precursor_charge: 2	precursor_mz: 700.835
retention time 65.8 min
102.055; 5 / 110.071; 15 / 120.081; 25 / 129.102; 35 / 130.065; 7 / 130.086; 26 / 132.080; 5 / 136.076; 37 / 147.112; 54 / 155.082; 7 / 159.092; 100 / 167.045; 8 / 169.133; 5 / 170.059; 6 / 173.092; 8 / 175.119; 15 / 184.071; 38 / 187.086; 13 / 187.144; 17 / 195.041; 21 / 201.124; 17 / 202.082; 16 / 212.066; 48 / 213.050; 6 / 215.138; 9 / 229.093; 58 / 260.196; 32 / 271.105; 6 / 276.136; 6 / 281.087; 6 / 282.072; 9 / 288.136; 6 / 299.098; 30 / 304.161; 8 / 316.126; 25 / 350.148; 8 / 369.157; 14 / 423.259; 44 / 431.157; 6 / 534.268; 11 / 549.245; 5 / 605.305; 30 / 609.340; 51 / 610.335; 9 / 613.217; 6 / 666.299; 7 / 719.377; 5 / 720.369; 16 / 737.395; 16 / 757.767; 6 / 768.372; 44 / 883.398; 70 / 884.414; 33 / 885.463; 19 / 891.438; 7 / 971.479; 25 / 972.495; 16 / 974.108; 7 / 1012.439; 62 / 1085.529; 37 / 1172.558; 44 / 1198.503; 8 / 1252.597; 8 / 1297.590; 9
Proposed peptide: NNSNSFQWYLK (confidence 0.99)
Calculated mass: 1399.6521 Da
Intensity explained: 56%
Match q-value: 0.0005
Species: Drosophila melanogaster
Measured neutral mass: 1399.655 Da
Residues whose order the peaks leave open: N4-F6
Peak assignments: imm. F at 120.081, y1-H2O at 129.102, y1-NH3 at 130.086, imm. Y at 136.076, y1 at 147.112, imm. W at 159.092, internal NS-H2O at 184.071, internal NS at 202.082, b2-NH3 at 212.066, b2 at 229.093, y2 at 260.196, internal FQ at 276.136, b3-NH3 at 299.098, b3 at 316.126, internal WY at 350.148, y3 at 423.259, y8-H2O^2+ at 534.268, internal SFQW at 549.245, y4 at 609.340, y5-NH3 at 720.369, y5 at 737.395, y8 at 1085.529, y9 at 1172.558

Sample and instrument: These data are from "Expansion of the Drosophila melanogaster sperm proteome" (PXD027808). The sample originates from Drosophila melanogaster. Conditions of this sample: strain: w1118; material: sperm from seminal vesicles; time: 7 days old; medium: cornmeal medium. Protein digestion was performed with trypsin. Instrument | Q Exactive.